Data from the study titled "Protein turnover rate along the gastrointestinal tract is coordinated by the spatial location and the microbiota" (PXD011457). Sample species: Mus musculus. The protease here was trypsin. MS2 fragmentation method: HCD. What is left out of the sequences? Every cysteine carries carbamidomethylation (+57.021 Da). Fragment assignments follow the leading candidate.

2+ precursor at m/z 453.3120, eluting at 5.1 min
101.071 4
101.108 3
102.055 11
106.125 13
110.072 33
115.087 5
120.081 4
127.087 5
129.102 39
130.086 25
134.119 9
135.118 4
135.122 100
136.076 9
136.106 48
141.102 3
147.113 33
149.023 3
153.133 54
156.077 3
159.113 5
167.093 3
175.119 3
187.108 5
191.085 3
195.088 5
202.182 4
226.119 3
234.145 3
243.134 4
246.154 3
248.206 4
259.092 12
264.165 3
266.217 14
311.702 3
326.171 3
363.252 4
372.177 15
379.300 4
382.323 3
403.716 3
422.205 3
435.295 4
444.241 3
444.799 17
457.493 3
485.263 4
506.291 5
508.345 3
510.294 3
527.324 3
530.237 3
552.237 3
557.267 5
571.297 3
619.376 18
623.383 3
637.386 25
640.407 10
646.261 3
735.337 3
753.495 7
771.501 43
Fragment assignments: 153.133 = y_1+; 266.217 = y_2+; 379.300 = y_3+; 508.345 = y_4+; 637.386 = y_5+; 771.501 = y_6+; 527.324 = b_4+; 264.165 = b_4++; 640.407 = b_5+; 753.495 = b_6+; 135.122 = y_1-H2O+; 136.106 = y_1-NH3+; 248.206 = y_2-H2O+; 619.376 = y_5-H2O+; 510.294 = b_4-NH3+; 623.383 = b_5-NH3+; 311.702 = b_5-H2O++; 444.799 = p-NH3++; 372.177 = internal EEI; 485.263 = internal EEIL; 506.291 = internal K[+6.0201]EEI; 102.055 = immonium E
Match: K[+6.0201]K[+6.0201]EEILK[+6.0201] - likely; else K[+6.0201]K[+6.0201]EEIIK[+6.0201] - long shot
Mass alone cannot separate the I and L versions.